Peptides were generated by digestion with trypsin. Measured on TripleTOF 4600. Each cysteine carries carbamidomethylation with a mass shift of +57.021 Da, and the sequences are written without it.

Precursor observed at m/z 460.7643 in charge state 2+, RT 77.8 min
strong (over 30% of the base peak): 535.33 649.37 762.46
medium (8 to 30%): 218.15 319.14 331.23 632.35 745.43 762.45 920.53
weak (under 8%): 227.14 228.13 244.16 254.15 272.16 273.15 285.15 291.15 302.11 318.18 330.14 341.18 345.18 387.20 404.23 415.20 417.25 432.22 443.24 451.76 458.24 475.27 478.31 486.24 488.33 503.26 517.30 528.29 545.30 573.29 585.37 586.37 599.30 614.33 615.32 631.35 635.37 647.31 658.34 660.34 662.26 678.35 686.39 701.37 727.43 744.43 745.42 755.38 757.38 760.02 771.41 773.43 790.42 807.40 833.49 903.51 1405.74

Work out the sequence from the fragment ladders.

Given a precursor m/z of 460.7643 and a charge of 2+, the neutral mass equals 919.514 Da.

y series, reading in from the C-terminus, initial value water plus a proton (19.018):
y2 218.15: +199.13 = a gap (could be A + K, in either order)
y3 331.23: +113.08 = L/I
y4 478.31: +147.08 = F
y5 535.33: +57.02 = G
y6 649.37: +114.04 = N
y7 762.45: +113.08 = L/I
y8 833.49: +71.04 = A
Subtract the last y ion from the whole peptide (MH+): 87.03 = S

Result: SALNGFL[199.13 Da], incomplete where a mass is shown. Read L as L or I.

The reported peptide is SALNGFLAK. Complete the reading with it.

- AK: calculated 199.132, observed 199.13
Its calculated mass is 919.513 Da, and the precursor gives 919.514.

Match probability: 0.99
Identified fragments: y(2) (218.15) | internal LN (228.13) | a(3) (244.16) | b(3)-H2O (254.15) | b(3) (272.16) | internal GFL (318.18) | internal NGF (319.14) | y(3) (331.23) | y(8)^2+ (417.25) | internal LNGF (432.22) | p-H2O^2+ (451.76) | y(4) (478.31) | y(5) (535.33) | y(6)-NH3 (632.35) | y(6) (649.37) | y(7)-NH3 (745.42) | b(8)-NH3 (757.38) | y(7) (762.45) | y(8) (833.49) | p (920.53)